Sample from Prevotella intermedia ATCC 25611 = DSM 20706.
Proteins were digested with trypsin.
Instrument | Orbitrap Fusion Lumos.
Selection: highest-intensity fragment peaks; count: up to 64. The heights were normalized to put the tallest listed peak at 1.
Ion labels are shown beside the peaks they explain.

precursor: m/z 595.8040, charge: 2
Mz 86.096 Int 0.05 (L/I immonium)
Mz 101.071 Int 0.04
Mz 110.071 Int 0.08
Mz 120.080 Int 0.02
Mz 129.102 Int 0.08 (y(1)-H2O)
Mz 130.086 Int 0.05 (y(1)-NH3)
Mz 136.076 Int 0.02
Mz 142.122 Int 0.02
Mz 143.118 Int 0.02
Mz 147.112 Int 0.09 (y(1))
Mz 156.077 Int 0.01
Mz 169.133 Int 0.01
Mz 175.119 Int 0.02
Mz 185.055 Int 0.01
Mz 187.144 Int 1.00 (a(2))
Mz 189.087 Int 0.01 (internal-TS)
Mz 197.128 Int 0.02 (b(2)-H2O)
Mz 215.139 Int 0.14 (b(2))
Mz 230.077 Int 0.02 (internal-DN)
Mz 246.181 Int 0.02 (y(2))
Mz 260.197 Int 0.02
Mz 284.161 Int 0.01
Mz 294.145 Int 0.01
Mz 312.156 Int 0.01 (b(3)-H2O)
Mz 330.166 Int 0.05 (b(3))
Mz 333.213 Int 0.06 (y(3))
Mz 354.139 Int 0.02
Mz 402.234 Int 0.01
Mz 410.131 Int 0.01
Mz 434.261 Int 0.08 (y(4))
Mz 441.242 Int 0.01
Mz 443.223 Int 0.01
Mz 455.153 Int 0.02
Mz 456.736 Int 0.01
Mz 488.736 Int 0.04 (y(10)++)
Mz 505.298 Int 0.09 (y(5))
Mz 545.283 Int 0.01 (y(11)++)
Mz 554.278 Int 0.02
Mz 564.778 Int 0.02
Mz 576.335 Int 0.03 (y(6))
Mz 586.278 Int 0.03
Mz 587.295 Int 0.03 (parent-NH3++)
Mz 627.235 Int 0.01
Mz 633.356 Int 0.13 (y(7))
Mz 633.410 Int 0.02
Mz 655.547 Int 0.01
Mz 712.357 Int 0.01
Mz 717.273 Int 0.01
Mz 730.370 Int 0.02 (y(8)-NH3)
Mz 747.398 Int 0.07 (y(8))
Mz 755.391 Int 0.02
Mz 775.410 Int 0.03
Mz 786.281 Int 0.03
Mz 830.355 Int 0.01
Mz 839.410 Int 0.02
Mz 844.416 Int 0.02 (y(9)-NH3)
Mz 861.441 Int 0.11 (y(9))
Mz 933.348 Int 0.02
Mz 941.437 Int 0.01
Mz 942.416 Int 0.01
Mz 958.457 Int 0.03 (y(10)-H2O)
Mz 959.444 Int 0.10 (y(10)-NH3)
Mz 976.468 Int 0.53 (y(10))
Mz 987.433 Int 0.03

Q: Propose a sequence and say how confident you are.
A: TIDNNGAATSVK
Probability: 99%
Further peaks fit a co-eluting peptide: SEHNM[+15.9949]GNFIK, 2+, precursor 596.77. Ions: 260.197 -> y(2), 354.139 -> b(3), 786.281 -> b(7), 839.410 -> y(7), 933.348 -> b(8)